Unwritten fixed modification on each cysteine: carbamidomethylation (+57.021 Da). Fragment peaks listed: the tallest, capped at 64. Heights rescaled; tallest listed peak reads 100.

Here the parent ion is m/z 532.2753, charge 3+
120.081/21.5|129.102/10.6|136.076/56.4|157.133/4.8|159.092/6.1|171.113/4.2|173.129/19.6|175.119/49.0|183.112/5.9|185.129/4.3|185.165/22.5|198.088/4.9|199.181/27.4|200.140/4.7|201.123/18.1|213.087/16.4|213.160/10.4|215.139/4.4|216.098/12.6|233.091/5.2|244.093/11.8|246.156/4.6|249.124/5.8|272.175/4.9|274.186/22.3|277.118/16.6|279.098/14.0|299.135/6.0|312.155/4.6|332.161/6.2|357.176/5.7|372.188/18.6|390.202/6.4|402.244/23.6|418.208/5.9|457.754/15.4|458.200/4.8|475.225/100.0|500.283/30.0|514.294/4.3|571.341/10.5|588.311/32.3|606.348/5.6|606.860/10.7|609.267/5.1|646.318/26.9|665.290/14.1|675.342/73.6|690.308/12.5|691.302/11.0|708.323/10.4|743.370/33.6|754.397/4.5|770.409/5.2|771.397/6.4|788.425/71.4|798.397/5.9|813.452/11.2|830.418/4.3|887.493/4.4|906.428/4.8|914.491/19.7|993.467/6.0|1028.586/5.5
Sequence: YDLTNTVLSLGQDR
Posterior probability: 0.99
Formula: C68H111N19O25 | Monoisotopic mass: 1593.7999 Da | Error: +2.6 ppm | Intensity explained: 56% | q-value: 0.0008 | Source protein: Demethylmenaquinone methyltransferase (menG, P9WFR3) | Position in protein: 24-37
Marked peaks: 136.076 (Y immonium); 171.113 (int LG); 173.129 (int TV-CO); 175.119 (y1); 183.112 (int TV-H2O); 185.165 (int VL-CO); 198.088 (int TN-H2O); 201.123 (int TV); 213.160 (int VL); 215.139 (int LT); 216.098 (int TN); 244.093 (int QD); 279.098 (b2); 418.208 (y3); 458.200 (y4-NH3); 475.225 (y4); 588.311 (y5); 675.342 (y6); 690.308 (b6-H2O); 691.302 (b6-H2O iso1); 708.323 (b6); 770.409 (y7-H2O); 771.397 (y7-NH3); 788.425 (y7); 887.493 (y8)

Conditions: Species sampled: Mycobacterium tuberculosis TBR27. Sample conditions: material: inner membrane domain fraction; medium: Middlebrook 7H9 with OADC. Protease used: trypsin. MS/MS acquired on Q Exactive.